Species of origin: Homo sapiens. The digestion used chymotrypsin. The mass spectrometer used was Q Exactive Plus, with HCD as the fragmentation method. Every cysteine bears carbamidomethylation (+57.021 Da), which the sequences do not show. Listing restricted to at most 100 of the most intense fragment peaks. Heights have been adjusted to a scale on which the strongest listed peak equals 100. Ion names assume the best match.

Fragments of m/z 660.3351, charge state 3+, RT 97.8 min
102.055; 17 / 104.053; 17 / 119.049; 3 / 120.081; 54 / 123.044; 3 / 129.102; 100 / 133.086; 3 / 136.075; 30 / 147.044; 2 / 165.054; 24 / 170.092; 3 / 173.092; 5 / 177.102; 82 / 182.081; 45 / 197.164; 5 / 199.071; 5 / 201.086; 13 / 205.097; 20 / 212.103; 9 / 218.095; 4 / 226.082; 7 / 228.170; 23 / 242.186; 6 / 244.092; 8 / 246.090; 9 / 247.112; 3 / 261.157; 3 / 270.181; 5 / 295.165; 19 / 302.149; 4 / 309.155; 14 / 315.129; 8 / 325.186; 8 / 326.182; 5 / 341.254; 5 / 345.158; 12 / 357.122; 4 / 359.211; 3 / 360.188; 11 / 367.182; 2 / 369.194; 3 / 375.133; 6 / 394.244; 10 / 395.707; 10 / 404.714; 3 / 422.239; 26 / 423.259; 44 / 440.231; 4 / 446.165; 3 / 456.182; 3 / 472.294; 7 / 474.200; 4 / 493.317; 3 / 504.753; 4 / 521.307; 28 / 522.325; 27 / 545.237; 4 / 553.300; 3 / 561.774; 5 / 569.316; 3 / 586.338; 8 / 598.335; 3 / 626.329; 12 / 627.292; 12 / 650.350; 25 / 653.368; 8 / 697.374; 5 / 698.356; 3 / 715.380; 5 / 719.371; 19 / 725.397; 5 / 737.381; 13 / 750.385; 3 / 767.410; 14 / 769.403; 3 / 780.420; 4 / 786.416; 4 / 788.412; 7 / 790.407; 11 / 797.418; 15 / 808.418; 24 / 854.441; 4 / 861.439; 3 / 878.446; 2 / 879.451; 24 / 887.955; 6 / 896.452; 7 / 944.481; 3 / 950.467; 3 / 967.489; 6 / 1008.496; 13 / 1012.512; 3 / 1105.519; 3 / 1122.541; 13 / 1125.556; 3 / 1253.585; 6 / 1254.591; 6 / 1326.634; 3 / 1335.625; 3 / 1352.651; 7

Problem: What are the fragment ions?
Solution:
imm E 102.055
imm M 104.053
imm F 120.081
imm Y 136.075
AE-28 internal 173.092
a2 177.102
y1 182.081
AE internal 201.086
b2 205.097
PN internal 212.103
NM-28 internal 218.095
EN-18 internal 226.082
VK internal 228.170
KL internal 242.186
EN internal 244.092
NM internal 246.090
y2 295.165
b3 302.149
PPN internal 309.155
AEN internal 315.129
PNI internal 325.186
VKL internal 341.254
NMV internal 345.158
ENM-18 internal 357.122
MVK internal 359.211
ENM internal 375.133
PPNI internal 422.239
y3 423.259
MVKL internal 472.294
ENMV internal 474.200
PPNIV internal 521.307
y4 522.325
PNIVE internal 553.300
a6 598.335
b6 626.329
PPNIVE internal 650.350
y5 653.368
b7 725.397
y6-17 750.385
y6 767.410
b8 854.441
y7-18 878.446
y16^2 887.955
y7 896.452
y8-17 950.467
y8 967.489
b10 1012.512
y10 1125.556
y11 1254.591
b13 1326.634

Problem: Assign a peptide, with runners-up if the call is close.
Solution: GFPPNIVESAAENMVKLY (firm, 99%)

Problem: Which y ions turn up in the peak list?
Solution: y1, y2, y3, y4, y5, y6, y7, y8, y10, y11 and y16.

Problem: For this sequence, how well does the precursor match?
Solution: The calculated m/z is 660.3363, so the error is -1.8 ppm.

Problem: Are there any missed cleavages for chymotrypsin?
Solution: 1 in total, after L17.